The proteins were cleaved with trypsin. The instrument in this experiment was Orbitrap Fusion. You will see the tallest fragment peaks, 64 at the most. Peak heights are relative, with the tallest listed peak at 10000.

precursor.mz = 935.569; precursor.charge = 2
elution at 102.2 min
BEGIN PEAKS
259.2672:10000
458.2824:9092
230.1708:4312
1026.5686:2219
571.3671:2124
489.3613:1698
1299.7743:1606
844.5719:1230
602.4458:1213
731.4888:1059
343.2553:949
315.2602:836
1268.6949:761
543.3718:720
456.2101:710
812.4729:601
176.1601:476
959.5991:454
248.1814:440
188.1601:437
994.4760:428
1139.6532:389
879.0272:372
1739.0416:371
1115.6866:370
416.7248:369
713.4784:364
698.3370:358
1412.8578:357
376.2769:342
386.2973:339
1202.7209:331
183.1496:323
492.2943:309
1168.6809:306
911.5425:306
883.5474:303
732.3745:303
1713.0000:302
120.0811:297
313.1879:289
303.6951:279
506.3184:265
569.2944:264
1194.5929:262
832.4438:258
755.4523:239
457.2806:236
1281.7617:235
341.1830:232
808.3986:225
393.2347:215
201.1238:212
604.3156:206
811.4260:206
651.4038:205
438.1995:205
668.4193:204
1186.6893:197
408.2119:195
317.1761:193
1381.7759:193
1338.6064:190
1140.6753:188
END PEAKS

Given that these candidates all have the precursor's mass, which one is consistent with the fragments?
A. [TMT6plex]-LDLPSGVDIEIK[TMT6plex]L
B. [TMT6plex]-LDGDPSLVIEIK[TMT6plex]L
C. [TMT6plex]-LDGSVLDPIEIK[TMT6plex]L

Candidate A. Compare the matched b and y ions: 21 for A, 12 for B and 12 for C.

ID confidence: 99%
Peak annotations:
b(2)+ 458.2824
intact tag 230.1708
b(8)+ 1026.5686
b(3)+ 571.3671
y(2)+ 489.3613
y(10)+ 1299.7743
y(5)+ 844.5719
y(3)+ 602.4458
y(4)+ 731.4888
b(1)+ 343.2553
a(1)+ 315.2602
b(10)+ 1268.6949
a(3)+ 543.3718
int PSGVD 456.2101
b(6)+ 812.4729
y(6)+ 959.5991
b(9)+ 1139.6532
b(12)+ 1739.0416
y(8)+ 1115.6866
y(4)-H2O+ 713.4784
y(11)+ 1412.8578
y(9)+ 1202.7209
b(7)+ 911.5425
a(7)+ 883.5474
int PSGVDI 569.2944
b(5)+ 755.4523
y(10)-H2O+ 1281.7617
int PSGV 341.1830
b(4)+ 668.4193
b(11)+ 1381.7759